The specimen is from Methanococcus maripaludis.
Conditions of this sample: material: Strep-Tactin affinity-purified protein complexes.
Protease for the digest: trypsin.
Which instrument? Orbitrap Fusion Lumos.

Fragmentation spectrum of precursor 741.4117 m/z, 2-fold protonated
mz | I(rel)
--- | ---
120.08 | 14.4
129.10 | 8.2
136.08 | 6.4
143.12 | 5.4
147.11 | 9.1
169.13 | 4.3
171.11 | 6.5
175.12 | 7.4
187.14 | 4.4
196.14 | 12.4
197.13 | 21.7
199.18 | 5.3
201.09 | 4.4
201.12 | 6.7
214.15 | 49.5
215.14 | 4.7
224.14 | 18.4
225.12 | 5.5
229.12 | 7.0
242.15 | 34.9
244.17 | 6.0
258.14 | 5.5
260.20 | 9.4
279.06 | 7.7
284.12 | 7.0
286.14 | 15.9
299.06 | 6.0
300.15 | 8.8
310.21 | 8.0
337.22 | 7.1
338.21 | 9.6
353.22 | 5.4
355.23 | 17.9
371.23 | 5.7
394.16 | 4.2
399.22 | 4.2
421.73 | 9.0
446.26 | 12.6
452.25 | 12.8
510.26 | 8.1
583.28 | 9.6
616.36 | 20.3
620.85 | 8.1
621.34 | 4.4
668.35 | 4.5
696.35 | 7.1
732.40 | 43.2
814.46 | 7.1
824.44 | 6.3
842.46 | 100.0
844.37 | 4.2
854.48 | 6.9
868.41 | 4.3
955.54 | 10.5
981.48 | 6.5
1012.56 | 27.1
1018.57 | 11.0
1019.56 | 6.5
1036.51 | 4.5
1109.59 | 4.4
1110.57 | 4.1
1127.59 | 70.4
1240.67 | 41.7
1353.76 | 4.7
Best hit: QLIN(deam)GLPEGLGELK
Probability correct: 0.99
Also possible: nothing close
Modifications: deamidation on N4; Molecular formula: C66H112N16O22; Mass error: -3.3 ppm; Explained intensity: 77%; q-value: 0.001; From protein: Type 2 DNA topoisomerase 6 subunit B (top6B, A0A2L1C7T4); Taxon: Methanococcus maripaludis
Peak labels: 129.10 = y1-H2O, 143.12 = internal GL-CO, 147.11 = y1, 171.11 = internal GL, 201.12 = internal IN(deam)-CO, 214.15 = a2, 224.14 = b2-H2O, 225.12 = b2-NH3, 229.12 = internal IN(deam), 242.15 = b2, 260.20 = y2, 284.12 = internal PEG, 286.14 = internal IN(deam)G, 300.15 = internal EGL, 337.22 = b3-H2O, 338.21 = b3-NH3, 355.23 = b3, 371.23 = y3-H2O, 399.22 = internal LIN(deam)G, 421.73 = y8²⁺, 446.26 = y4, 452.25 = b4-H2O, 510.26 = b5-NH3, 616.36 = y6, 620.85 = y12²⁺, 732.40 = precursor-H2O²⁺, 824.44 = y8-H2O, 842.46 = y8, 955.54 = y9, 1012.56 = y10, 1018.57 = b10-H2O, 1109.59 = y11-H2O, 1110.57 = y11-NH3, 1127.59 = y11, 1240.67 = y12, 1353.76 = y13